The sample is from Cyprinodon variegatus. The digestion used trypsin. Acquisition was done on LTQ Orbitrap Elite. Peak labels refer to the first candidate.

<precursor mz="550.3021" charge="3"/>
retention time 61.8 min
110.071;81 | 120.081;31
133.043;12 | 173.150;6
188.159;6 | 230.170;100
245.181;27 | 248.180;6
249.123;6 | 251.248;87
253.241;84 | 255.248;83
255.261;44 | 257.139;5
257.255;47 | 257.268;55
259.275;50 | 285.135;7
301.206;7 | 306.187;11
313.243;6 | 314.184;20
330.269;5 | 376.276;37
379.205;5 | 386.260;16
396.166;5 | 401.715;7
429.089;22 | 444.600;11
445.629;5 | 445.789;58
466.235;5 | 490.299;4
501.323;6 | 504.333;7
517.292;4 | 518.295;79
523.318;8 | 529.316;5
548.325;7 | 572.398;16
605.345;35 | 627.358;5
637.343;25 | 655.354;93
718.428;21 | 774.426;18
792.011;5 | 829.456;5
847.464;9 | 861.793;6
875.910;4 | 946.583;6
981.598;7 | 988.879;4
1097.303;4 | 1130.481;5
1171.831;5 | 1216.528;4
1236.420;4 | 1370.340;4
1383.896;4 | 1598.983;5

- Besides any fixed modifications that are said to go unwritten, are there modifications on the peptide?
  Yes, the following: carbamidomethylation on C1, a TMT 6/10/11-plex tag on K2 and a TMT 6/10/11-plex tag on K10.

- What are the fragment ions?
  y1 +K(tmt) = 376.276 | y3 +GD = 548.325 | y4 +G = 605.345 | y5 +L = 718.428 | y6 +E = 847.464 | b2 +C(cam)K(tmt) = 518.295 | b3 +H = 655.354 | b4^2 +F = 401.715 | b5^2 +E = 466.235 | y6-H2O = 829.456 | b3-H2O = 637.343 | a1 = 133.043 | a2 = 490.299 | a3 = 627.358 | immonium H = 110.071 | immonium F = 120.081 | intact tag = 230.170

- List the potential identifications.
  C(cam)K(tmt)HFELGGDK(tmt)
Conf.: 99%

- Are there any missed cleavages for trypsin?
  Yes: after K2 (1 in all).

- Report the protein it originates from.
  60S ribosomal protein L36a (A0A3Q2DRK3), residues 118 to 127; the same sequence is also encoded elsewhere (other genes: 2).